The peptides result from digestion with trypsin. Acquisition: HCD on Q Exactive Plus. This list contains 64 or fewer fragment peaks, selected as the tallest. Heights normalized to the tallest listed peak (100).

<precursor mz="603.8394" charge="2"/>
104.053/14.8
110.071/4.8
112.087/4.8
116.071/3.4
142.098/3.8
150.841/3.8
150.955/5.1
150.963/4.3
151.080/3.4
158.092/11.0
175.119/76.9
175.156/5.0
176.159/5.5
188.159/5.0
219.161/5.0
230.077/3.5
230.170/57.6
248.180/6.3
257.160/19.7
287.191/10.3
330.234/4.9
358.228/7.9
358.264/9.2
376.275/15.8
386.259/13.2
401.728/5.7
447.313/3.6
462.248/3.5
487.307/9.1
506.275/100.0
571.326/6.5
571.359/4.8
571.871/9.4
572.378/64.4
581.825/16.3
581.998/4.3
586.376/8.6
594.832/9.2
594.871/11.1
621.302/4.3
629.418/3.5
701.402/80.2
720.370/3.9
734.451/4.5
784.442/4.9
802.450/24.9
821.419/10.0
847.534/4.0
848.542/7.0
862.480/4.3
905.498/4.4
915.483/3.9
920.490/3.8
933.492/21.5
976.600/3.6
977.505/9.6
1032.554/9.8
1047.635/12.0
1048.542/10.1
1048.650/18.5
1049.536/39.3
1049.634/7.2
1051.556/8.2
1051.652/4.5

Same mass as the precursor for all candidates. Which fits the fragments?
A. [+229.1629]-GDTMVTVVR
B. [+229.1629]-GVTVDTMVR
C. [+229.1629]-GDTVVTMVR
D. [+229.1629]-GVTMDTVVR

Answer: B
The matched b and y ions number 5 for A, 14 for B, 8 for C and 9 for D.

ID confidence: almost certain
Peak identities: 104.053 imm(M) | 112.087 imm(R-NH3) | 158.092 y1-NH3 | 175.119 y1 | 230.170 intact tag | 257.160 y2-NH3 | 287.191 b1 | 358.264 a2 | 386.259 b2 | 487.307 b3 | 506.275 y4 | 586.376 b4 | 594.832 p-H2O(2+) | 621.302 y5 | 701.402 b5 | 720.370 y6 | 784.442 b6-H2O | 802.450 b6 | 821.419 y7 | 905.498 a7 | 915.483 b7-H2O | 920.490 y8 | 933.492 b7 | 1032.554 b8